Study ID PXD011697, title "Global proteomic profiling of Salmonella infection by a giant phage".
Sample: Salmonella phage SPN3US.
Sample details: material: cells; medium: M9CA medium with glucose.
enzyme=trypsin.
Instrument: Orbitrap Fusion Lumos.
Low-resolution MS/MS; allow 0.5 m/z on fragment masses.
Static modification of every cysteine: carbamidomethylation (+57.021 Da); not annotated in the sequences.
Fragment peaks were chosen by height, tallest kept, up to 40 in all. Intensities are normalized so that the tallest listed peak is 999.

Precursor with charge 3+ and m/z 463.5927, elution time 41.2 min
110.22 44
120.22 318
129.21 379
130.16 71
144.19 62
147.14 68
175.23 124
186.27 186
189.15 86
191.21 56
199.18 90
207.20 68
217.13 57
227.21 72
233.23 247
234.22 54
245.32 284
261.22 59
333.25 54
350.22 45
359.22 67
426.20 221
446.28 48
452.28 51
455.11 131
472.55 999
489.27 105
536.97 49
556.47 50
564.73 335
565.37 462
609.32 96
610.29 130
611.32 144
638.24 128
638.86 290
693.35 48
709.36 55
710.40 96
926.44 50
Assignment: LFGKPEIDGTRR, 0.99
Monoisotopic mass: 1387.7572 Da; Mass error: -0.7 ppm; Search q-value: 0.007; Neutral mass: 1387.756 Da
Peak labels: 120.22 (imm. F), 175.23 (y1), 233.23 (a2), 245.32 (y4(2+)), 261.22 (b2), 350.22 (y6-H2O(2+)), 359.22 (y6(2+)), 426.20 (y11(3+)), 446.28 (b4), 472.55 (y8(2+)), 489.27 (y4), 564.73 (y10(2+)), 638.24 (y11(2+)), 926.44 (y8-NH3)